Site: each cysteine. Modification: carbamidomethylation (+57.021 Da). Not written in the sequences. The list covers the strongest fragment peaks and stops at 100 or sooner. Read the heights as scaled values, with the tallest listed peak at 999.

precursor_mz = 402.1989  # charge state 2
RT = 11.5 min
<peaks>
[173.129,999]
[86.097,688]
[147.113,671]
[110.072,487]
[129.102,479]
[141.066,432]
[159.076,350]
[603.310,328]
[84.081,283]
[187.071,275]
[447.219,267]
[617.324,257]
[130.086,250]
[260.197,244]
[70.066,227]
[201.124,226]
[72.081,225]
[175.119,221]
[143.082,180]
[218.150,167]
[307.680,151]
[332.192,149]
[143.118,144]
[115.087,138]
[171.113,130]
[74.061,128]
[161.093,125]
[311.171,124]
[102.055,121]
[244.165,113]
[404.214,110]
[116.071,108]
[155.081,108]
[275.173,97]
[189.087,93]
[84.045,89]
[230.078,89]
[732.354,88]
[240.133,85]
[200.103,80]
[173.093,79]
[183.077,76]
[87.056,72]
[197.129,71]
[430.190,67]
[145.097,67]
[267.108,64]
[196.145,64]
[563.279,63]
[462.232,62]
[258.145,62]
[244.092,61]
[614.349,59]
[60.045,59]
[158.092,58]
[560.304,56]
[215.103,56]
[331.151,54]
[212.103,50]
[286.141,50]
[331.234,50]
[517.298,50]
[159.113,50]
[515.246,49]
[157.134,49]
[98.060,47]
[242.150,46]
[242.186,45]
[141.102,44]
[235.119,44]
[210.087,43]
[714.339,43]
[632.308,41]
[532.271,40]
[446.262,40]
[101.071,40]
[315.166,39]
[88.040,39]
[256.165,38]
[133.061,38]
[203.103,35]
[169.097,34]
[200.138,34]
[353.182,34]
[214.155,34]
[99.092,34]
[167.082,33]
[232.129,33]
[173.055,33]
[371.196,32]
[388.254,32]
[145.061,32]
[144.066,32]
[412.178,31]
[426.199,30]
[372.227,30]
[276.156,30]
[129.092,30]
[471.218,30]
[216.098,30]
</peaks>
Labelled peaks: 84.081 is K-NH3 immonium; 86.097 is L/I immonium; 87.056 is N immonium; 88.040 is D immonium; 129.102 is y_1-H2O; 130.086 is y_1-NH3; 147.113 is y_1; 159.076 is a_2; 187.071 is b_2; 200.138 is y_2-H2O; 201.124 is y_2-NH3; 216.098 is a_3; 218.150 is y_2; 244.092 is b_3; 286.141 is int DGL; 315.166 is y_3-NH3; 332.192 is y_3; 430.190 is y_4-NH3; 447.219 is y_4; 560.304 is y_5; 617.324 is y_6; 714.339 is y_7-H2O; 732.354 is y_7
Likeliest peptide: ADGLDNAK (confidence 0.99)
Mass error: +1.4 ppm; Explained intensity: 38%; Backbone bonds with an ion: 7 of 7; Protein match: Peptidase_M16 domain-containing protein (ucr-2.1, G5EDD1); Position in protein: 341-348; Species: Caenorhabditis elegans; Observed mass: 802.383 Da; Order taken from the database: none

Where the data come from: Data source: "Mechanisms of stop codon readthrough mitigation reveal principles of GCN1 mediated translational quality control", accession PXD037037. The study covers Caenorhabditis elegans and Homo sapiens. Protease: trypsin. How were the spectra acquired? On Q Exactive HF, using HCD.